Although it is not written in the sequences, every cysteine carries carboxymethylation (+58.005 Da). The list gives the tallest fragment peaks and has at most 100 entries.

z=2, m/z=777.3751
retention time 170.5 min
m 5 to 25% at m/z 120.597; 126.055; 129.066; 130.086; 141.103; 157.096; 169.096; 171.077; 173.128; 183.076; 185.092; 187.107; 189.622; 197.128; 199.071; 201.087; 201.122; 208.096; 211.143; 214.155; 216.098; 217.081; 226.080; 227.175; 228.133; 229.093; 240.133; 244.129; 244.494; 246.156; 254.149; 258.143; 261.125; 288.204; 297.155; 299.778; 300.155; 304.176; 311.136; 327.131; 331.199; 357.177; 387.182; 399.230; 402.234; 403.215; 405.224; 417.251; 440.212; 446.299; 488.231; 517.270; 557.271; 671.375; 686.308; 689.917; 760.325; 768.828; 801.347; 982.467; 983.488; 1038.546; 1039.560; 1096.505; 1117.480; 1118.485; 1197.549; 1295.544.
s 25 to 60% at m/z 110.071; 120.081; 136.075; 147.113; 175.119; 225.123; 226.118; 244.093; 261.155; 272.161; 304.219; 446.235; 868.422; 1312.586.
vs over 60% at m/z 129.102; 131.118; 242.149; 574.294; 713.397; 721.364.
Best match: LQDTNNFFGAGQNK
Estimated confidence: probable
Error: +5.5 ppm; Share of listed intensity explained: 43%; Cleavages seen: 11 of 13; Source protein: Calcium/calmodulin-dependent protein kinase II inhibitor 1 (CAMK2N1, F7GNI1); Residues: 29-42; Neutral mass: 1552.736 Da; Order taken from the database: L1-Q2, G11-Q12
Explained peaks: 574.294 [y6], 242.149 [b2], 721.364 [y7], 129.102 [y1-H2O], 446.235 [y4], 1312.586 [y12], 225.123 [b2-NH3], 147.113 [y1], 868.422 [y8], 261.155 [y2], 120.081 [immonium F], 244.129 [y2-NH3], 130.086 [y1-NH3], 1096.505 [y10], 982.467 [y9], 517.270 [y5], 1197.549 [y11], 357.177 [b3], 1295.544 [y12-NH3], 440.212 [b4-H2O], 214.155 [a2], 686.308 [b6], 557.271 [y6-NH3]

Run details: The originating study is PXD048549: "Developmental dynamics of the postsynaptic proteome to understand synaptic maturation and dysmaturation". Organisms in this study: Callithrix jacchus and Mus musculus. The sample: health: normal; time: adult; extract: postsynaptic density fraction. The digestion used trypsin. Spectra were recorded on Q Exactive HF-X using HCD fragmentation.